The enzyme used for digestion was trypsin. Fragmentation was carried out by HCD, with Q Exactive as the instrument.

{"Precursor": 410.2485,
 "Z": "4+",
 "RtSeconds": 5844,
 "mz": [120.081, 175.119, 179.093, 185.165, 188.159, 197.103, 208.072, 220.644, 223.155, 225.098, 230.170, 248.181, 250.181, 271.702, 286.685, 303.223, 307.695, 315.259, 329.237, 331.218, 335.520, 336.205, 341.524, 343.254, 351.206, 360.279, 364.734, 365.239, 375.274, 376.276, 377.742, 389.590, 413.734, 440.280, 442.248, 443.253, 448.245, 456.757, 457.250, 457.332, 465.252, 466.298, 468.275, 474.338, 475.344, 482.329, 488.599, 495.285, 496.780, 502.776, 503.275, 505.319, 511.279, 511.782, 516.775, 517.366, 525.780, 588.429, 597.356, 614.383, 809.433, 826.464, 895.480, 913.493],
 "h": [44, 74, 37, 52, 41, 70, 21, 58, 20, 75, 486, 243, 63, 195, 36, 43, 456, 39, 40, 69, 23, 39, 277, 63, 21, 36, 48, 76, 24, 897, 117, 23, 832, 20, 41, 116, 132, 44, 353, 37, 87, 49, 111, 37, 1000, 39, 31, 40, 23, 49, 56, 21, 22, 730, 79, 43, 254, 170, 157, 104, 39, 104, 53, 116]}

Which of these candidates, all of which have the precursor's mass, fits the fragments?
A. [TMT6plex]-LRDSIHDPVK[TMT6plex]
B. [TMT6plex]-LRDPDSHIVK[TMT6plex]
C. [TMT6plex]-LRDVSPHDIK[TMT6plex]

B, peptide [TMT6plex]-LRDPDSHIVK[TMT6plex].

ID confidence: 99%
Fragment matches: 197.10 is int. SH-CO; 225.10 is int. SH; 230.17 is tag ion; 250.18 is b2²⁺; 307.70 is b3²⁺; 315.26 is a1; 343.25 is b1; 376.28 is y1; 413.73 is b5²⁺; 448.25 is b6-H2O²⁺; 457.25 is b6²⁺; 457.33 is y2-H2O; 475.34 is y2; 482.33 is b2-NH3; 516.78 is b7-H2O²⁺; 525.78 is b7²⁺; 588.43 is y3; 597.36 is b3-NH3; 614.38 is b3; 809.43 is b5-NH3; 826.46 is b5; 895.48 is b6-H2O; 913.49 is b6